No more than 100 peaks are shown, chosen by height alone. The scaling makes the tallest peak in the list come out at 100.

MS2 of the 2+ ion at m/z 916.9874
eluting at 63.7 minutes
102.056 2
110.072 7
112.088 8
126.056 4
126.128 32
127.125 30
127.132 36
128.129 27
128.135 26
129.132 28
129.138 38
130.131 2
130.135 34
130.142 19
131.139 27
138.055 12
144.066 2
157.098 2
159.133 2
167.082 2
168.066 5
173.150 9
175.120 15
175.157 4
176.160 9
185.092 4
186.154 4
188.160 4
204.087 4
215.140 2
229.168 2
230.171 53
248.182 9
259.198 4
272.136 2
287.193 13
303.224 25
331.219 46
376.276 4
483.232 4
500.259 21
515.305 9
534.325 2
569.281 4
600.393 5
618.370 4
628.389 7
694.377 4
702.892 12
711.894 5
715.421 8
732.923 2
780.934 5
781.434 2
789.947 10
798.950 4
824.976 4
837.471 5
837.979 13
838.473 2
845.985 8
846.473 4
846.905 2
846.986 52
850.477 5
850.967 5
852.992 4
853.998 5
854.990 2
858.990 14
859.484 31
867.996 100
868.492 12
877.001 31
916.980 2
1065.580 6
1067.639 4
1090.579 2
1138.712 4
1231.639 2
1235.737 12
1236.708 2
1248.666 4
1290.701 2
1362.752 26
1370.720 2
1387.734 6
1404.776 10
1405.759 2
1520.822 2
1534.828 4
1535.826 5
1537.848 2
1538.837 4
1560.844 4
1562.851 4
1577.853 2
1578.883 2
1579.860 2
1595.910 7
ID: (tmt)-TPSISPVRVS(ph)PNNR, very strong
Mods: a TMT 6/10/11-plex tag on the N-terminus and phosphorylation on S10; Calculated monoisotopic mass: 1831.9509 Da; Precursor error: +5.1 ppm; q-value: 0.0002; Protein's organism: Mus musculus; Order not fixed by the main ion series: P2-S3, P6-R8, V9-S10, P11-N13
Peak assignments:
m/z 112.09: immonium R-NH3
m/z 126.13: reporter ion
m/z 127.13: reporter ion
m/z 127.13: reporter ion
m/z 128.13: reporter ion
m/z 128.14: reporter ion
m/z 129.13: reporter ion
m/z 129.14: reporter ion
m/z 130.13: reporter ion
m/z 130.14: reporter ion
m/z 130.14: reporter ion
m/z 131.14: reporter ion
m/z 175.12: y1
m/z 230.17: intact tag
m/z 272.14: y2-NH3
m/z 303.22: a1
m/z 331.22: b1
m/z 483.23: y4-NH3
m/z 500.26: y4
m/z 515.31: b3
m/z 534.33: b8^2
m/z 569.28: y5-H3PO4
m/z 600.39: a4
m/z 618.37: b10-H3PO4^2
m/z 628.39: b4
m/z 702.89: y13-H3PO4^2
m/z 715.42: b5
m/z 780.93: b13-H3PO4^2
m/z 781.43: b13-H3PO4^2 isotope
m/z 868.00: precursor-H3PO4^2
m/z 868.49: precursor-H3PO4^2 isotope
m/z 916.98: precursor^2
m/z 1067.64: b8
m/z 1235.74: b10-H3PO4
m/z 1404.78: y13-H3PO4

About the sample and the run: The sample was obtained from Mus musculus. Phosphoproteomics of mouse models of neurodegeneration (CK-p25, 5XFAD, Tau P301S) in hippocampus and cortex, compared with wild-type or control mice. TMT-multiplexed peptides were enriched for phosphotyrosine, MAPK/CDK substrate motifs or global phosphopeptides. Sample conditions: method: TMT labelled, phosphopeptide enrichment, LC-MS/MS. Protease: trypsin. Precursor fragmentation: HCD.